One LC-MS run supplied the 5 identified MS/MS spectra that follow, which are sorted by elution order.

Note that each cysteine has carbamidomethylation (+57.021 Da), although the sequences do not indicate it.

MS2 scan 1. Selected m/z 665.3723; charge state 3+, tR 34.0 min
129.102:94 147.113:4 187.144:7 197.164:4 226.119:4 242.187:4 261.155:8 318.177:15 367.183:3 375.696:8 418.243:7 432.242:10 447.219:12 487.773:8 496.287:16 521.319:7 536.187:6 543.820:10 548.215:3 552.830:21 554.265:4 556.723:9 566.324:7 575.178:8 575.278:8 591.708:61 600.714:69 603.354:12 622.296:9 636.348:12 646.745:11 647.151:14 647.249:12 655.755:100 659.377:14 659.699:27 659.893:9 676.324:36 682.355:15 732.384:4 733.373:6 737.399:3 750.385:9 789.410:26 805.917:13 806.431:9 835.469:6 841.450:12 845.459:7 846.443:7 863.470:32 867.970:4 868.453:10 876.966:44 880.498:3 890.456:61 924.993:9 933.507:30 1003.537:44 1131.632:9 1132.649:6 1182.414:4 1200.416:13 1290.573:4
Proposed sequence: KLAAHDNLKLTITQEGNK (very strong)
Cleavages seen: 17 of 17; Neutral mass: 1993.095 Da
Explained peaks:
129.102 94 y_1-H2O
147.113 4 y_1
187.144 7 ?
197.164 4 ?
226.119 4 ?
242.187 4 b_2
261.155 8 y_2
318.177 15 y_3
367.183 3 b_7-NH3++
375.696 8 b_7++
418.243 7 ?
432.242 10 b_8++
447.219 12 y_4
487.773 8 b_9-NH3++
496.287 16 b_9++
521.319 7 b_5
536.187 6 ?
543.820 10 b_10-H2O++
548.215 3 ?
552.830 21 b_10++
554.265 4 ?
556.723 9 ?
566.324 7 y_10++
575.178 8 ?
575.278 8 y_5
591.708 61 ?
600.714 69 ?
603.354 12 b_11++
622.296 9 ?
636.348 12 b_6
646.745 11 ?
647.151 14 ?
647.249 12 ?
655.755 100 ?
659.377 14 p-H2O+++
659.699 27 p-NH3+++
659.893 9 b_12++
676.324 36 y_6
682.355 15 ?
732.384 4 b_7-H2O
733.373 6 ?
737.399 3 y_13++
750.385 9 b_7
789.410 26 y_7
805.917 13 y_14++
806.431 9 ?
835.469 6 ?
841.450 12 y_15++
845.459 7 b_8-H2O
846.443 7 b_8-NH3
863.470 32 b_8
867.970 4 y_16-H2O++
868.453 10 y_16-NH3++
876.966 44 y_16++
880.498 3 ?
890.456 61 y_8
924.993 9 y_17-NH3++
933.507 30 y_17++
1003.537 44 y_9
1131.632 9 y_10
1132.649 6 ?
1182.414 4 ?
1200.416 13 ?
1290.573 4 ?

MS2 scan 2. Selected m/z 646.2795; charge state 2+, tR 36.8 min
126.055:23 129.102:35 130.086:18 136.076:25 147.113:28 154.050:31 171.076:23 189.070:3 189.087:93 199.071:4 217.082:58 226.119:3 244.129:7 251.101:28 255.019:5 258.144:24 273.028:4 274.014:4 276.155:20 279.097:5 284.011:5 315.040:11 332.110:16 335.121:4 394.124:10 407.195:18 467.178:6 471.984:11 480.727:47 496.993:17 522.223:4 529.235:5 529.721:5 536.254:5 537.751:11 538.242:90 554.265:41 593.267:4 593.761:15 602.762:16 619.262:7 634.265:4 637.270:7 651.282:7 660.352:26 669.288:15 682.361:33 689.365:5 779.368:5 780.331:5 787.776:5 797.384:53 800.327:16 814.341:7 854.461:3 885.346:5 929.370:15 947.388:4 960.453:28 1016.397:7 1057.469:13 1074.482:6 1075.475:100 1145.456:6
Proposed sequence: SEN[+0.9840]YDKFMEK (very strong)
Cleavages seen: 9 of 9; Neutral mass: 1290.544 Da
Explained peaks:
126.055 23 ?
129.102 35 y_1-H2O
130.086 18 y_1-NH3
136.076 25 imm Y
147.113 28 y_1
154.050 31 ?
171.076 23 ?
189.070 3 ?
189.087 93 a_2
199.071 4 b_2-H2O
217.082 58 b_2
226.119 3 ?
244.129 7 int(DK)
251.101 28 int(N[+0.9840]Y-CO)
255.019 5 ?
258.144 24 y_2-H2O
273.028 4 ?
274.014 4 ?
276.155 20 y_2
279.097 5 int(N[+0.9840]Y)
284.011 5 ?
315.040 11 ?
332.110 16 b_3
335.121 4 ?
394.124 10 int(N[+0.9840]YD)
407.195 18 y_3
467.178 6 ?
471.984 11 ?
480.727 47 y_7++
496.993 17 ?
522.223 4 int(N[+0.9840]YDK)
529.235 5 y_8-H2O++
529.721 5 y_8-NH3++
536.254 5 y_4-H2O
537.751 11 ?
538.242 90 y_8++
554.265 41 y_4
593.267 4 ?
593.761 15 y_9-H2O++
602.762 16 y_9++
619.262 7 ?
634.265 4 ?
637.270 7 p-H2O++
651.282 7 ?
660.352 26 ?
669.288 15 ?
682.361 33 y_5
689.365 5 ?
779.368 5 y_6-H2O
780.331 5 ?
787.776 5 ?
797.384 53 y_6
800.327 16 ?
814.341 7 ?
854.461 3 ?
885.346 5 ?
929.370 15 ?
947.388 4 ?
960.453 28 y_7
1016.397 7 b_8
1057.469 13 y_8-H2O
1074.482 6 ?
1075.475 100 y_8
1145.456 6 b_9

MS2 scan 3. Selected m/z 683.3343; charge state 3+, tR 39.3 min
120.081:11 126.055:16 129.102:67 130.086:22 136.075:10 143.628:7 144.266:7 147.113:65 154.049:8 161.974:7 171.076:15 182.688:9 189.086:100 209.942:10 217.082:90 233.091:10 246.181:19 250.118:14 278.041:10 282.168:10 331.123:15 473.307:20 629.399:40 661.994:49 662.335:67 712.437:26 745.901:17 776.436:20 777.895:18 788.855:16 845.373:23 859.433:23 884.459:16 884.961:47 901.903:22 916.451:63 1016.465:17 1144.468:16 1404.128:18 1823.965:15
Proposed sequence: SENYDKFMEKM[+15.9949]GVNIVK (very strong)
Cleavages seen: 10 of 16; Neutral mass: 2046.981 Da
Explained peaks:
120.081 11 imm F
126.055 16 ?
129.102 67 y_1-H2O
130.086 22 y_1-NH3
136.075 10 imm Y
143.628 7 ?
144.266 7 ?
147.113 65 y_1
154.049 8 ?
161.974 7 ?
171.076 15 ?
182.688 9 ?
189.086 100 a_2
209.942 10 ?
217.082 90 b_2
233.091 10 ?
246.181 19 y_2
250.118 14 ?
278.041 10 ?
282.168 10 ?
331.123 15 b_3
473.307 20 y_4
629.399 40 y_6
661.994 49 ?
662.335 67 ?
712.437 26 y_7-CH4SO
745.901 17 y_13-CH4SO++
776.436 20 y_7
777.895 18 y_13++
788.855 16 ?
845.373 23 b_14++
859.433 23 y_14++
884.459 16 y_15-CH4SO++
884.961 47 ?
901.903 22 b_15++
916.451 63 y_15++
1016.465 17 ?
1144.468 16 b_9
1404.128 18 ?
1823.965 15 ?

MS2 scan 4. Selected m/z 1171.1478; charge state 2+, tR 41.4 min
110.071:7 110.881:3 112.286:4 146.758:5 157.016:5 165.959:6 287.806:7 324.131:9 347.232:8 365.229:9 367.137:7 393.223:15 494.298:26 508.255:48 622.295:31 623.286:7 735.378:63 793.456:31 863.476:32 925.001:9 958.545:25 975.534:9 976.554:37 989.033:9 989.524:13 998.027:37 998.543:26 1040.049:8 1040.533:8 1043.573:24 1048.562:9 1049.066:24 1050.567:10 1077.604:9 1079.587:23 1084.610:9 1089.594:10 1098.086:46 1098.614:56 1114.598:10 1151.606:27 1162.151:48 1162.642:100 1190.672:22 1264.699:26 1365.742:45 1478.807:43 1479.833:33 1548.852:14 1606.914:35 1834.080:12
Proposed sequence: LAAHDNLKLTITQEGNKFTVK (very strong)
Cleavages seen: 16 of 20; Neutral mass: 2340.281 Da
Explained peaks:
110.071 7 imm H
110.881 3 ?
112.286 4 ?
146.758 5 ?
157.016 5 ?
165.959 6 ?
287.806 7 ?
324.131 9 int(AHD)
347.232 8 y_3
365.229 9 a_4
367.137 7 int(HDN)
393.223 15 b_4
494.298 26 y_4
508.255 48 b_5
622.295 31 b_6
623.286 7 ?
735.378 63 b_7
793.456 31 y_7
863.476 32 b_8
925.001 9 ?
958.545 25 b_9-H2O
975.534 9 ?
976.554 37 b_9
989.033 9 b_18-H2O++
989.524 13 b_18-NH3++
998.027 37 b_18++
998.543 26 ?
1040.049 8 b_19-NH3++
1040.533 8 ?
1043.573 24 y_18++
1048.562 9 b_19++
1049.066 24 ?
1050.567 10 y_9
1077.604 9 b_10
1079.587 23 ?
1084.610 9 ?
1089.594 10 b_20-NH3++
1098.086 46 b_20++
1098.614 56 ?
1114.598 10 y_20++
1151.606 27 y_10
1162.151 48 p-H2O++
1162.642 100 p-NH3++
1190.672 22 b_11
1264.699 26 y_11
1365.742 45 y_12
1478.807 43 y_13
1479.833 33 ?
1548.852 14 b_14
1606.914 35 y_14
1834.080 12 y_16

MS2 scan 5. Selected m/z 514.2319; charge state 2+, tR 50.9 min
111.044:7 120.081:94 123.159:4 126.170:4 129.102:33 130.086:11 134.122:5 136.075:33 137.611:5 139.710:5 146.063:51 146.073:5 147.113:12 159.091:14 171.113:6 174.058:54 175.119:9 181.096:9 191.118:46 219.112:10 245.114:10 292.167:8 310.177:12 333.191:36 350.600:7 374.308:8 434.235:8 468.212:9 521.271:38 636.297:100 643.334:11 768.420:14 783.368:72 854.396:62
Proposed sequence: [+42.0106]-MAFDSTWK (very strong)
Cleavages seen: 7 of 7; Neutral mass: 1026.449 Da
Explained peaks:
111.044 7 ?
120.081 94 imm F
123.159 4 ?
126.170 4 ?
129.102 33 y_1-H2O
130.086 11 y_1-NH3
134.122 5 ?
136.075 33 ?
137.611 5 ?
139.710 5 ?
146.063 51 a_1
146.073 5 ?
147.113 12 y_1
159.091 14 imm W
171.113 6 ?
174.058 54 b_1
175.119 9 ?
181.096 9 ?
191.118 46 int(AF-CO)
219.112 10 int(AF)
245.114 10 ?
292.167 8 ?
310.177 12 ?
333.191 36 y_2
350.600 7 ?
374.308 8 ?
434.235 8 y_3
468.212 9 ?
521.271 38 y_4
636.297 100 y_5
643.334 11 ?
768.420 14 ?
783.368 72 y_6
854.396 62 y_7

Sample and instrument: The sample was prepared from Homo sapiens. Digested with trypsin. Ion dissociation was performed by HCD.